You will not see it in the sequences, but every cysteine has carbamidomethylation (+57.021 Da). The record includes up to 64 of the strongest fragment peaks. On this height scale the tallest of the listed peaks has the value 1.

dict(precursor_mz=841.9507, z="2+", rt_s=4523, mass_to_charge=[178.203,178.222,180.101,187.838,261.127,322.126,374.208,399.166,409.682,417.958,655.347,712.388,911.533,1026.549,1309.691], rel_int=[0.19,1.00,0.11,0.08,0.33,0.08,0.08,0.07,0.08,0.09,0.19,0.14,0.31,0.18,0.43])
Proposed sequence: IM[+15.9949]LPWDPTGK[+114.0429]IGPK (0.85); else IM[+15.9949]LPWDPTGKIGPK[+114.0429] (0.05)
The fragments leave the site open.
Chemical formula: C77H123N19O21S; Theoretical neutral mass: 1681.8862 Da; Mass error: +0.4 ppm; Bonds covered: 4 of 13; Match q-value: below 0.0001; Protein match: Small ribosomal subunit protein uS3 (RPS3, P23396); Location: 188-201; Taxon: Homo sapiens; Residues whose order the peaks leave open: I1-M2, P4-W5, P7-K14
Fragment matches, taking the likeliest candidate:
261.127 b2
374.208 b3
399.166 int. PWD
655.347 y11++
911.533 y8
1026.549 y9
1309.691 y11

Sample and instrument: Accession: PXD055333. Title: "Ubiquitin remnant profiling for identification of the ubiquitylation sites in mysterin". Material from Homo sapiens was analysed. Recorded for this sample: strain: HEK293T; material: cells; genotype: mysterin RING finger and RZ finger mutant (H4014N/H4509A) overexpression; extract: K-ε-GG ubiquitin remnant peptide enrichment. The peptides result from digestion with trypsin. The measurements used Orbitrap Fusion Lumos as the mass spectrometer and HCD for fragmentation.